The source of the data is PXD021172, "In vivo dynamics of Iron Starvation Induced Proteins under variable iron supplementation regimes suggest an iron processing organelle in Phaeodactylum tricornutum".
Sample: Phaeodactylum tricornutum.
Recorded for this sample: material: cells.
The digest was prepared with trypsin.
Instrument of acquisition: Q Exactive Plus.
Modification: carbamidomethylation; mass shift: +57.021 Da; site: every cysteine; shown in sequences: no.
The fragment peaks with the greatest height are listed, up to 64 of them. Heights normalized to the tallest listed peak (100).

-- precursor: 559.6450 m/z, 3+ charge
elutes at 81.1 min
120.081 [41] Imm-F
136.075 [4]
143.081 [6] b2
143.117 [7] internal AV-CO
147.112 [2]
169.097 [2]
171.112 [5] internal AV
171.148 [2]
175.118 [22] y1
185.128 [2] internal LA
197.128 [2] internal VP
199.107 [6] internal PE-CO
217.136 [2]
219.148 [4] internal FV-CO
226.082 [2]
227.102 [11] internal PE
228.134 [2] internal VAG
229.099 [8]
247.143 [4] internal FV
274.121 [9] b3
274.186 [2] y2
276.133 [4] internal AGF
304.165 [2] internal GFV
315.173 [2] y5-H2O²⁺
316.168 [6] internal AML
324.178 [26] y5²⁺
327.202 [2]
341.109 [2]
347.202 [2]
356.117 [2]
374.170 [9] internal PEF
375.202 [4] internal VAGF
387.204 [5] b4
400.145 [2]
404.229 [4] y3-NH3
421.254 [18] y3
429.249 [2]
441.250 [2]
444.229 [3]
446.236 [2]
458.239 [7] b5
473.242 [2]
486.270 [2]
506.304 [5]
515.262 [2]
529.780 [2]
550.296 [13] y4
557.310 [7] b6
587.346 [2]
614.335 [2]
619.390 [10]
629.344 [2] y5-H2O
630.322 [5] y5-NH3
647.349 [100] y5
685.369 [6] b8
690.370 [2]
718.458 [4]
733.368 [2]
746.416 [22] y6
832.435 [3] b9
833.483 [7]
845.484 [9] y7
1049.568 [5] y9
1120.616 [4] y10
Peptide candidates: {"AAMLAVAGFVVPEFVR": 0.99}
Modifications: none | Error: +0.7 ppm | Backbone bonds with an ion: 14 of 15 | Source protein: Uncharacterized protein (PTTT1_LOCUS15981, A0A8J9SJA6) | Location: 19-34 | Organism: Phaeodactylum tricornutum | Neutral mass: 1675.913 Da | Order not fixed by the main ion series: none